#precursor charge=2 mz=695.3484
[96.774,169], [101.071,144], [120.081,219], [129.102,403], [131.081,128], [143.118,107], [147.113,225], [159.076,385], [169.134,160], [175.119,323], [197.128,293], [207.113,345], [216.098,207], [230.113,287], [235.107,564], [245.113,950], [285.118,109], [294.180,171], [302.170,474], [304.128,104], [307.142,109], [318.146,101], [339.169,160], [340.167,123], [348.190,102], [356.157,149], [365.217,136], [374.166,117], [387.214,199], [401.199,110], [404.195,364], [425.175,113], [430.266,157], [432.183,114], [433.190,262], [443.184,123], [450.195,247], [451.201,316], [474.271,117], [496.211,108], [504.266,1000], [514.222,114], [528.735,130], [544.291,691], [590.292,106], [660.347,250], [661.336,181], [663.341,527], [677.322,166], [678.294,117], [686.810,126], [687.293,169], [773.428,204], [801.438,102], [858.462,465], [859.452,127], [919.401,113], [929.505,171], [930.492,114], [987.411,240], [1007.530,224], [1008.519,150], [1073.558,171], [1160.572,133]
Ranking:
1. SAASGSAGGGSVAKPVS: very high
PTMs: none
Theoretical neutral mass: 1388.6896 Da
Mass error: -5.3 ppm
Backbone bonds with an ion: 9 of 16
Order not fixed by the main ion series: S1-A2, G9-A13, P15-S17
Fragment ions: 131.081 = a2; 159.076 = b2; 216.098 = ASG internal; 230.113 = b3; 302.170 = y3; 356.157 = b5-18; 374.166 = b5; 430.266 = y4; 443.184 = b6-18; 514.222 = b7-18; 801.438 = y9; 858.462 = y10; 929.505 = y11; 1073.558 = y13

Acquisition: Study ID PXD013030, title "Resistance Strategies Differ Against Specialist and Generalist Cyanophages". Sample conditions: organism: Synechococcus; treatment: cyanophage infection. Proteins were cut into peptides with trypsin. Peptides were fragmented with HCD and the spectra were recorded on Q Exactive.